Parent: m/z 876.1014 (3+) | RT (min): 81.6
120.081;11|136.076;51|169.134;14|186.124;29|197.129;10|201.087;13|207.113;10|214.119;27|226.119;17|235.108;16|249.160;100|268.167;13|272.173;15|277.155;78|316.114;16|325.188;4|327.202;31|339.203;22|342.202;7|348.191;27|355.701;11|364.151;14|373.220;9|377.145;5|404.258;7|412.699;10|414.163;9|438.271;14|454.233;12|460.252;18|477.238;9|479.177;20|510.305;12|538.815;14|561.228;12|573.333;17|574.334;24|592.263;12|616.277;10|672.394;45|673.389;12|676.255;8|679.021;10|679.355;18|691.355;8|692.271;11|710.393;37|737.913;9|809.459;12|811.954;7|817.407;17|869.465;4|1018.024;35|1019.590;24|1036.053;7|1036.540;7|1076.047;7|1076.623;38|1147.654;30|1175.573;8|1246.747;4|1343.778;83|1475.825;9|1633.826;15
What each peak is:
y2 272.173
y3 373.220
y4 460.252
y5 573.333
y6 710.393
y6++ 355.701
y7 809.459
y9 1019.590
y9++ 510.305
y10 1076.623
y10++ 538.815
y11 1147.654
y11++ 574.334
y13 1343.778
y13++ 672.394
y14++ 737.913
y19++ 1018.024
y22++ 1175.573
b2 277.155
b3 348.191
b4 477.238
b5 592.263
a2 249.160
int. PV-CO 169.134
int. PV 197.129
int. AE 201.087
int. YA-CO 207.113
int. AGP 226.119
int. YA 235.108
int. PVA 268.167
int. AED 316.114
int. PVAG 325.188
int. AGPL 339.203
int. YAE 364.151
int. NN[Deamidated]F 377.145
int. DPSN 414.163
int. YAED 479.177
int. PSNN[Deamidated]F 561.228
int. PSNN[Deamidated]FM 692.271
immonium F 120.081
immonium Y 136.076
Candidate sequences:
  IYAEDPSNN[Deamidated]FMPVAGPLVHLSTPR - toss-up, 50%
  IYAEDPSN[Deamidated]NFMPVAGPLVHLSTPR - toss-up, 50%
Too few site-determining ions to place the modification firmly.
Species: Homo sapiens

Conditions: The sample analysed here came from Homo sapiens. The sample: method: LC-MS/MS Q Exactive. Enzyme used for proteolysis: trypsin. Acquired with HCD fragmentation.